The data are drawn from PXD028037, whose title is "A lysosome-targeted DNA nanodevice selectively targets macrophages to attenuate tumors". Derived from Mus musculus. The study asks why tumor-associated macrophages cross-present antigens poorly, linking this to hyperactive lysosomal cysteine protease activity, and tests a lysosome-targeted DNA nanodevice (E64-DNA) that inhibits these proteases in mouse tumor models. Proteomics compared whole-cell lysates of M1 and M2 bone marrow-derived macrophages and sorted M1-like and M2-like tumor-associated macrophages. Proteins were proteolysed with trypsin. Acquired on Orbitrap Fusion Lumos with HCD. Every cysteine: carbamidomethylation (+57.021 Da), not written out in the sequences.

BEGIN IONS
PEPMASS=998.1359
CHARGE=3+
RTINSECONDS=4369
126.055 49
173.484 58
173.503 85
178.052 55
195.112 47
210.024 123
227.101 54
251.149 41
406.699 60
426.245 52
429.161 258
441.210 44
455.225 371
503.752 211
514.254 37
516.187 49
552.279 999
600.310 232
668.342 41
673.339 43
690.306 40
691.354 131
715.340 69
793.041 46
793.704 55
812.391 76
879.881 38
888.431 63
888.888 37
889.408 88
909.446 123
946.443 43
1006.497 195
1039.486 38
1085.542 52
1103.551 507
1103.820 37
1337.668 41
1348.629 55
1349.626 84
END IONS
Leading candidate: IHPQSQPQEDTSPESDIPPPPN(deam)SSPPGR
ID confidence: 0.90
PTMs: deamidation on N22
Formula: C127H194N36O48
Precursor error: +0.4 ppm
Explained intensity: 78%
Bonds covered: 10 of 27
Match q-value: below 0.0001
Source protein: Neutrophil cytosol factor 2 (Ncf2, O70145)
Species: Mus musculus
Observed mass: 2991.386 Da
Stretches of unproven order: I1-H2, P3-Q6, P7-D16, P25-R28
Fragment assignments:
PP internal 195.112
PE internal 227.101
b2 251.149
y8 2+ 406.699
y4 426.245
PESD internal 429.161
PQSQ internal 441.210
y9 2+ 455.225
y10 2+ 503.752
b9-H2O 2+ 514.254
y11 2+ 552.279
y6 600.310
b6-H2O 673.339
b6 691.354
y7 715.340
y8 812.391
b16-H2O 2+ 879.881
b16 2+ 888.888
y9 909.446
y10 1006.497
y11-H2O 1085.542
y11 1103.551